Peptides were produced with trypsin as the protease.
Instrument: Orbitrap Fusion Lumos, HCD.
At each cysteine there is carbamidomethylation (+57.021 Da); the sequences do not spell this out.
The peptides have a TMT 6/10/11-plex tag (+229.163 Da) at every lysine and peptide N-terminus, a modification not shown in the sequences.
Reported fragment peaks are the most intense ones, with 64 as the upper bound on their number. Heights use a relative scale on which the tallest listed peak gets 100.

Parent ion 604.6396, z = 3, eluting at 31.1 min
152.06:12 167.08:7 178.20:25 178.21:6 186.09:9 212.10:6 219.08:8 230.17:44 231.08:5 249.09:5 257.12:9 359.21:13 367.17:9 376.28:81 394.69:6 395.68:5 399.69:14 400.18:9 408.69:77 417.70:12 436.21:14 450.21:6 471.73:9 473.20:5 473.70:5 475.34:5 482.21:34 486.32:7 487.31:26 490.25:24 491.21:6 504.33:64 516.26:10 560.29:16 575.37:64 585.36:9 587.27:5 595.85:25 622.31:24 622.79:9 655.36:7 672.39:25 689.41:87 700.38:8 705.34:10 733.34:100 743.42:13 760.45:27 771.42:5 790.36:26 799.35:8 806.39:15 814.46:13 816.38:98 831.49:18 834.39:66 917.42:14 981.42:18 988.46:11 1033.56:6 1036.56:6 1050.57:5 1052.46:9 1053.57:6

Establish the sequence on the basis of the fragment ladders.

Precursor m/z 604.6396, charge 3+, neutral mass 1810.897 Da.

Reading from the C-terminal end, the y series starts at water plus a proton (19.018):
y1 376.28: +357.26 = K(+229.16)
y2 504.33: +128.05 = Q
y3 575.37: +71.04 = A
y4 689.41: +114.04 = N
y5 760.45: +71.04 = A
y6 831.49: +71.04 = A
What is left from the last y ion to MH+: 980.41 = an unresolved gap

Stepping through the b ions from the N-terminus, beginning from a proton (1.007):
b1 359.21: +358.20 = E with the terminal +229.16
b2 490.25: +131.04 = M
b4 733.34: +243.09 = a gap, perhaps D + Q, or E + N, or G + W
b5 834.39: +101.05 = T
b6 981.42: +147.03 = M(+15.99)
b7 1052.46: +71.04 = A

Sequence with mass gaps: EM<gap 243.09>TM[Oxidation]AANAQK.

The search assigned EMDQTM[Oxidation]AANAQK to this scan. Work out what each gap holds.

243.09 Da is DQ, whose residues add up to 243.086.
Total: 1810.896 Da calculated, 1810.897 Da from the precursor.

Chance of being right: 99%
Identified fragments: int AN = 186.09; int M[Oxidation]A = 219.08; whole tag = 230.17; int TM[Oxidation]-H2O = 231.08; int TM[Oxidation] = 249.09; int AAN = 257.12; b1 = 359.21; y1 = 376.28; y2-H2O = 486.32; y2-NH3 = 487.31; b2 = 490.25; y2 = 504.33; y3 = 575.37; b3-H2O = 587.27; y4-NH3 = 672.39; y4 = 689.41; a4 = 705.34; b4 = 733.34; y5-NH3 = 743.42; y5 = 760.45; a5 = 806.39; y6-NH3 = 814.46; b5-H2O = 816.38; y6 = 831.49; b5 = 834.39; b6-CH4SO = 917.42; b6 = 981.42; b7-CH4SO = 988.46; b7 = 1052.46